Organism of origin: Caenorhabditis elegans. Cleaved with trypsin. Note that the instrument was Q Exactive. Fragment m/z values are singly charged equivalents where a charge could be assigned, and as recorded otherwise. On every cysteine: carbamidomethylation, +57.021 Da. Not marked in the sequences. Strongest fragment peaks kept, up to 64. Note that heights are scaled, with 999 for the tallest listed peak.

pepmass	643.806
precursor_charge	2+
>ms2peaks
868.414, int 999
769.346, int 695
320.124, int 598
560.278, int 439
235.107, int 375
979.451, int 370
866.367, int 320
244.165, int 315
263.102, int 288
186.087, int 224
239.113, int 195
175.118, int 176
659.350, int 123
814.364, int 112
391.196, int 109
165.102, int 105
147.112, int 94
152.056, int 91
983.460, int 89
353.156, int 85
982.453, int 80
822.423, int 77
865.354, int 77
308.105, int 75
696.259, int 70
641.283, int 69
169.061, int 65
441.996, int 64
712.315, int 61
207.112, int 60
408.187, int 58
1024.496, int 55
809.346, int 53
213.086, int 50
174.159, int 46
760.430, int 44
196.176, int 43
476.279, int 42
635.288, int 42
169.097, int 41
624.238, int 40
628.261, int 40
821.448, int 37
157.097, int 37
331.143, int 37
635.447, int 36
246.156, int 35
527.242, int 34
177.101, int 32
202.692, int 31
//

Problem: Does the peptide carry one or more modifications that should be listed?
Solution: No, nothing to report.

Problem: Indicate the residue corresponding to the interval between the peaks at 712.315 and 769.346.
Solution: The peaks are 57.031 apart, matching glycine (G) with residue mass 57.021.

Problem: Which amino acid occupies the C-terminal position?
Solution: The residue is arginine (R).

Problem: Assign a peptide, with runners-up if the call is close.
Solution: DFGVVGAYSSER 99%

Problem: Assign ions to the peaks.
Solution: 868.414 is y(8); 769.346 is y(7); 320.124 is b(3); 235.107 is a(2); 263.102 is b(2); 175.118 is y(1); 391.196 is y(3); 983.460 is b(10); 641.283 is y(5); 712.315 is y(6); 1024.496 is y(10); 635.288 is prec-NH3 2+; 157.097 is GV internal

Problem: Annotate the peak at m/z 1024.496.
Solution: That peak, m/z 1024.496, is y(10): the last 10 residues (GVVGAYSSER), charge 1+.

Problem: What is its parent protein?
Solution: Rab-GAP TBC domain-containing protein (tbc-17, Q9U2D8), residues 257 to 268.

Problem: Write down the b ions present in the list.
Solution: b2, b3 and b10.